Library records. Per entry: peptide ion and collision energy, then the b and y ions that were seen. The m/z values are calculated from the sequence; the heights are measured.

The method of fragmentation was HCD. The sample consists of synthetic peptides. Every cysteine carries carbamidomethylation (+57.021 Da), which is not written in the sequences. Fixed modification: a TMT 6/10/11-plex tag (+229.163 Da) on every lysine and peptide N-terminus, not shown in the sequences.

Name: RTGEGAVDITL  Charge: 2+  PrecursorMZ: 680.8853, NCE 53
[365.706,100] "b5^2",
[132.102,61] "y1",
[401.224,52] "b6^2",
[233.150,48] "y2",
[730.405,48] "b5",
[386.271,39] "b1",
[508.272,37] "b8^2",
[801.442,30] "b6",
[673.383,24] "b4",
[1015.537,15] "b8",
[450.759,13] "b7^2",
[544.340,7] "b3",
[900.510,7] "b7",
[688.388,4] "y7",
[487.319,2] "b2",
[631.366,2] "y6"

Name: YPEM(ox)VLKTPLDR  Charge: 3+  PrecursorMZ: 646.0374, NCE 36
[175.119,100] "y1",
[393.234,87] "b1",
[772.439,29] "y11^2",
[601.330,26] "y5",
[500.283,21] "y4",
[619.329,20] "b3",
[881.497,15] "b11^2",
[718.915,11] "b8^2",
[585.874,10] "y8^2",
[536.340,8] "y7^2",
[668.391,8] "b7^2",
[766.364,8] "b4",
[958.588,7] "y6",
[1071.672,6] "y7",
[290.146,5] "y2",
[479.798,5] "y6^2",
[490.286,5] "b2",
[659.392,4] "y9^2",
[865.433,4] "b5",
[1543.872,4] "y11",
[823.983,2] "b10^2",
[1170.741,2] "y8"

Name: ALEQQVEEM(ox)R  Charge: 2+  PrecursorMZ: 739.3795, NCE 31
[1156.605,100] "b8",
[1027.562,65] "b7",
[543.334,51] "b3",
[322.154,49] "y2",
[898.520,44] "b6",
[301.207,37] "b1",
[671.393,37] "b4",
[799.451,36] "b5",
[175.119,34] "y1",
[414.291,31] "b2",
[935.425,25] "y7",
[451.197,21] "y3",
[1064.468,21] "y8",
[1177.552,21] "y9",
[1303.640,13] "b9",
[807.367,5] "y6"

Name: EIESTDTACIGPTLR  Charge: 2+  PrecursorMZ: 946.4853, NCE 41
[359.213,100] "b1",
[988.524,57] "y9",
[904.446,42] "b6",
[175.119,41] "y1",
[601.339,37] "b3",
[472.297,29] "b2",
[543.325,20] "y5",
[1076.531,19] "b8",
[1291.631,19] "y12",
[688.371,14] "b4",
[1236.562,14] "b9",
[1005.494,13] "b7",
[1420.674,13] "y13",
[1533.758,13] "y14",
[887.477,11] "y8",
[288.203,9] "y2",
[486.303,9] "y4",
[656.409,9] "y6",
[1204.599,9] "y11",
[789.419,8] "b5",
[1103.551,8] "y10",
[816.440,6] "y7",
[1406.667,2] "b11"

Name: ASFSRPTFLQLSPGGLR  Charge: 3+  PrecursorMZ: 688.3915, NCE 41
[175.119,100] "y1",
[499.299,44] "y5",
[1285.726,42] "y12",
[535.308,41] "b3",
[682.880,41] "b10^2",
[388.239,40] "b2",
[586.331,34] "y6",
[699.415,32] "y7",
[301.207,29] "b1",
[622.340,27] "b4",
[827.473,24] "y8",
[562.309,22] "b8^2",
[402.246,17] "y4",
[940.557,17] "y9",
[618.851,16] "b9^2",
[1087.626,13] "y10",
[389.724,9] "b5^2",
[1188.674,7] "y11",
[1364.752,7] "b10",
[288.203,6] "y2",
[739.422,6] "b11^2",
[1236.694,6] "b9",
[488.774,5] "b7^2",
[782.938,4] "b12^2",
[831.464,4] "b13^2",
[888.486,4] "b15^2",
[250.153,3] "y5^2"